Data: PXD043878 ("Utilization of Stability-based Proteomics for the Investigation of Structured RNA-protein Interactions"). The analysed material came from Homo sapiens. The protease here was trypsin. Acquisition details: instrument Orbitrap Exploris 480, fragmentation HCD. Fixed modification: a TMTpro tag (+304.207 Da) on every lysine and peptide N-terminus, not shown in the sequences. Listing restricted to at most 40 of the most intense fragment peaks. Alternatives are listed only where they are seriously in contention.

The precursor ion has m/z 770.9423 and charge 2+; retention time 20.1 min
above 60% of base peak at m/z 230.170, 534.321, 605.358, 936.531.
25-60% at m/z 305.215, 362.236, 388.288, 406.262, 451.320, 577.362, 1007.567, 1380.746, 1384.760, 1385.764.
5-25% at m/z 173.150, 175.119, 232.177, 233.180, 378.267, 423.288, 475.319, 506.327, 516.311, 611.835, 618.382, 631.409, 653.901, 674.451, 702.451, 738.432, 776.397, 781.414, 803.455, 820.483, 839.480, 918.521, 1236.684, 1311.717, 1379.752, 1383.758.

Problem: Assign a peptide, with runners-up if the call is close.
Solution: TQAPTKASE (confident)

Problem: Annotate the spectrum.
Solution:
738.432 y4
839.480 y5
936.531 y6
1007.567 y7
406.262 b1
534.321 b2
605.358 b3
803.455 b5
618.382 b6++
653.901 b7++
918.521 y6-H2O
516.311 b2-H2O
378.267 a1
506.327 a2
577.362 a3
631.409 PTK internal
702.451 APTK internal
305.215 whole tag

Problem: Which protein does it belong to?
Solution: Large ribosomal subunit protein eL29 (RPL29, P47914), residues 151 to 159.

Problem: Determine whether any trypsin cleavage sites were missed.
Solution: The sequence shows 1: after K6.